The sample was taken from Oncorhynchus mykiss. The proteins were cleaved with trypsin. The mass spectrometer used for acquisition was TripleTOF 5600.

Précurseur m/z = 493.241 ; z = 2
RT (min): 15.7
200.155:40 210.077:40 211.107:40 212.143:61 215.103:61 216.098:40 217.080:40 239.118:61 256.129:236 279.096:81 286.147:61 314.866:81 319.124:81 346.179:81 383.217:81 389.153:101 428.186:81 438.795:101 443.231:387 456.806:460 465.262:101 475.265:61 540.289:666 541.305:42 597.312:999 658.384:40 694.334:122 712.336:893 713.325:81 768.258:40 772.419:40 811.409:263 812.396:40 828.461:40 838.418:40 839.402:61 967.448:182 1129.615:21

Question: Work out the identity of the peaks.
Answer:
internal VD: 215.103
b(3)-H2O: 256.129
y(4): 346.179
b(5)-H2O: 428.186
y(5): 443.231
y(6): 540.289
y(7): 597.312
y(8)-H2O: 694.334
y(8): 712.336
y(9): 811.409

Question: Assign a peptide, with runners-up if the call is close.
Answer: SSVDGPPGGGR, 99%